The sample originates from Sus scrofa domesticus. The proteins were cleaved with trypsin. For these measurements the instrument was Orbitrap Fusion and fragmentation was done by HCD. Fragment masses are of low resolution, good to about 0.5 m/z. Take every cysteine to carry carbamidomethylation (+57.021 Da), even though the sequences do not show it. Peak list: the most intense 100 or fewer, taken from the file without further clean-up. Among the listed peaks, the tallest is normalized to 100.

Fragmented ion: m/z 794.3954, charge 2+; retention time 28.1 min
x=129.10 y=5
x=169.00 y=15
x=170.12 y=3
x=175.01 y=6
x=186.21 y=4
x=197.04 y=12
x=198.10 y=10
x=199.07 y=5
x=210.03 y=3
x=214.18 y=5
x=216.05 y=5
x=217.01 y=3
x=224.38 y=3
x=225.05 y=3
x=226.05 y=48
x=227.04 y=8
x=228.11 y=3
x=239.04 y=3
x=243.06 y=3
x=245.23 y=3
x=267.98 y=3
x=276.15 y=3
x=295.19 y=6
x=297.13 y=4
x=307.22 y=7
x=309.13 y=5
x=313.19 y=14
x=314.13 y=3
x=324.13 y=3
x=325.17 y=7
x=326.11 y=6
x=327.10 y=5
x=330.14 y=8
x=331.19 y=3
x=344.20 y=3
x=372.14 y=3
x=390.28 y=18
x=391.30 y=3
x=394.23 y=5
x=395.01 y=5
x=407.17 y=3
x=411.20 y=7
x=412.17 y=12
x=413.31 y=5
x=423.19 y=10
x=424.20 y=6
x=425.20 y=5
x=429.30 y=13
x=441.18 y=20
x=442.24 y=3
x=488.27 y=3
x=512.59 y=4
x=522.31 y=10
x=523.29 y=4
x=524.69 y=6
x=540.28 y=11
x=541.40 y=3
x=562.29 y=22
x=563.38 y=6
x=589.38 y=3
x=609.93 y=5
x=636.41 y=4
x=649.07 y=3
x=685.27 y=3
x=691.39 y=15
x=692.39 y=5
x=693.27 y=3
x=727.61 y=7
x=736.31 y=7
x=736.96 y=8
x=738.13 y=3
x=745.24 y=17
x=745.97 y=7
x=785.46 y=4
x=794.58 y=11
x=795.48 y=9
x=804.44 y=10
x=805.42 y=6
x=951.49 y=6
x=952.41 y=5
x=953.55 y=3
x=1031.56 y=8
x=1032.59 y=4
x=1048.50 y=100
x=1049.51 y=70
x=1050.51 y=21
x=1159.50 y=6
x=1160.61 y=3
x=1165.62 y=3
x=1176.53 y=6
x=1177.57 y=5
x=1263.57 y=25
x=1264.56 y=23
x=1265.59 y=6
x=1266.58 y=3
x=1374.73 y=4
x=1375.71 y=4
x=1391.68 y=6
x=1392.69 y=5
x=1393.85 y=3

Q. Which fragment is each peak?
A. [(276.15, "y2"), (390.28, "y3"), (562.29, "y5"), (691.39, "y6"), (804.44, "y7"), (951.49, "y8"), (1048.50, "y9"), (1176.53, "y10"), (1263.57, "y11"), (1391.68, "y12"), (745.24, "y13++"), (197.04, "b2"), (325.17, "b3"), (412.17, "b4"), (540.28, "b5"), (488.27, "y4-NH3"), (1031.56, "y9-NH3"), (1159.50, "y10-NH3"), (1374.73, "y12-NH3"), (307.22, "b3-H2O"), (394.23, "b4-H2O"), (522.31, "b5-H2O"), (169.00, "a2"), (297.13, "a3"), (391.30, "y3 13C"), (541.40, "b5 13C"), (563.38, "y5 13C"), (692.39, "y6 13C"), (805.42, "y7 13C"), (1032.59, "y9-NH3 13C"), (1049.51, "y9 13C"), (1160.61, "y10-NH3 13C"), (1177.57, "y10 13C"), (1264.56, "y11 13C"), (1375.71, "y12-NH3 13C"), (1392.69, "y12 13C")]

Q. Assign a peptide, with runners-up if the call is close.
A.
  VPQSQPFLEGDNTR [0.99]

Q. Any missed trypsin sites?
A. None.

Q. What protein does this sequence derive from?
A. Uncharacterized protein (C8H4orf19, A0A8D1VWS1), residues 134 to 147.

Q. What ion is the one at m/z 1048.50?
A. The annotation at m/z 1048.50 is y9, which stands for the last 9 residues (PFLEGDNTR), charge 1+.